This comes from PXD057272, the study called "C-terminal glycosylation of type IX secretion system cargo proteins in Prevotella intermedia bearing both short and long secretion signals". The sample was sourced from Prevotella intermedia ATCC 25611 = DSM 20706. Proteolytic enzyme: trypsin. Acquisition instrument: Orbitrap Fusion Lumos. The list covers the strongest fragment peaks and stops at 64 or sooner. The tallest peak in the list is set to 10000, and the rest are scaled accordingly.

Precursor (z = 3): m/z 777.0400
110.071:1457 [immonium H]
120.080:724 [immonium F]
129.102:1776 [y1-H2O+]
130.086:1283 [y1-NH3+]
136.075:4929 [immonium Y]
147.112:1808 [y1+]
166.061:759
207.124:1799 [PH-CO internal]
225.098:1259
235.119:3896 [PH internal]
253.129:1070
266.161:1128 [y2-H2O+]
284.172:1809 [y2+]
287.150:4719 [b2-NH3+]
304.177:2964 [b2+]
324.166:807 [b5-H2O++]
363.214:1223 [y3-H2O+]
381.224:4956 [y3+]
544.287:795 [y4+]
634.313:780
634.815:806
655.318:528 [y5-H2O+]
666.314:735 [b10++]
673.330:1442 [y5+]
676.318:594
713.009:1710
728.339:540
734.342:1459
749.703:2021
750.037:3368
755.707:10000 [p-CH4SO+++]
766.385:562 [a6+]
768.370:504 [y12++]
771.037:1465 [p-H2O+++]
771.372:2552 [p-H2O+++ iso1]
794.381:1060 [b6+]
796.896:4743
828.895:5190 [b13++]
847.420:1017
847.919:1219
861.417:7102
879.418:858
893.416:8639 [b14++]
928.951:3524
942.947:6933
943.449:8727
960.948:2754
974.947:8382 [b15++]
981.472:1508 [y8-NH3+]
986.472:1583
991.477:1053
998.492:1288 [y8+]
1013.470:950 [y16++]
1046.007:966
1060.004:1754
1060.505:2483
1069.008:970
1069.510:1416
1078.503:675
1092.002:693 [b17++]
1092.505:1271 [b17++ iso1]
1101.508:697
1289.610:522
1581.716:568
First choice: FRPTYEM[+15.9949]YARPIDEYPHK 99%
Modified residues: oxidation on M7
Theoretical neutral mass: 2328.0997 Da
Precursor error: -0.7 ppm
Share of listed intensity explained: 56%
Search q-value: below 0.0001
From protein: Urocanate hydratase (hutU, A0A2A6EE48)
Organism: Prevotella intermedia